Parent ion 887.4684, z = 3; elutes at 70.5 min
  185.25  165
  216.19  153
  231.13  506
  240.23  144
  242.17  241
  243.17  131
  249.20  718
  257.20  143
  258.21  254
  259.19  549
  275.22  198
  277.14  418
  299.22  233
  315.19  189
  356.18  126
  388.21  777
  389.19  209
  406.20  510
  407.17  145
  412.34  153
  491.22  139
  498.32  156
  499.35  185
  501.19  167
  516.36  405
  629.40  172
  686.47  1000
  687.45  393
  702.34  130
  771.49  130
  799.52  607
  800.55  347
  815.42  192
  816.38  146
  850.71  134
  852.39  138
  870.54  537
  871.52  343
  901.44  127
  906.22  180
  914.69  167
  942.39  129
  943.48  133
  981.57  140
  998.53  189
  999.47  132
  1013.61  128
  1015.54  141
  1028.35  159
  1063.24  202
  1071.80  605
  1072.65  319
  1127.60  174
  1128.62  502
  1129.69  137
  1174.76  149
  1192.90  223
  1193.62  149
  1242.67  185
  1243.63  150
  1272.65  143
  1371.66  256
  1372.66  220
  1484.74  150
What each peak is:
686.47 → y6
388.21 → y3
249.20 → a2
799.52 → y7
1071.80 → y19(2+)
870.54 → y8
406.20 → b3
277.14 → b2
516.36 → y4
687.45 → y6+i
800.55 → y7+i
871.52 → y8+i
1371.66 → y12
258.21 → y2-NH3
1192.90 → y21(2+)
1372.66 → y12+i
389.19 → y3+i
275.22 → y2
815.42 → b7-H2O
998.53 → y9
315.19 → y5(2+)
499.35 → y4-NH3
1242.67 → y11
1127.60 → y10
629.40 → y5
501.19 → b4-H2O
914.69 → y16(2+)
1028.35 → y18(2+)
498.32 → y4-H2O
1243.63 → y11+i
1484.74 → y13
1193.62 → b21(2+)
407.17 → b3+i
257.20 → y2-H2O
1272.65 → b11-NH3
981.57 → y9-NH3
491.22 → a4
850.71 → y15(2+)
943.48 → b8-H2O
999.47 → y9+i
702.34 → b6-H2O
Top hit: EFEISNLQSKIEDEQALGIQLQK
ID confidence: confident, 99%
Other contenders: n/a
Modifications: none
Calculated mass: 2659.3705 Da
Precursor mass error: +4.8 ppm
Intensity explained: 71%
Species: Homo sapiens
Order not fixed by the main ion series: E1-F2, N6-L7, S9-K10, Q22-K23

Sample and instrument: Species: Homo sapiens. Experimental condition: material: skeletal muscle biopsy; clinical group: healthy (no neuromuscular disorder); extract: whole tissue protein lysate, tryptic digest. Peptides were produced with trypsin as the protease. Note that the data were acquired on Orbitrap Fusion Lumos with HCD fragmentation. MS2 resolution: low (0.5 m/z tolerance).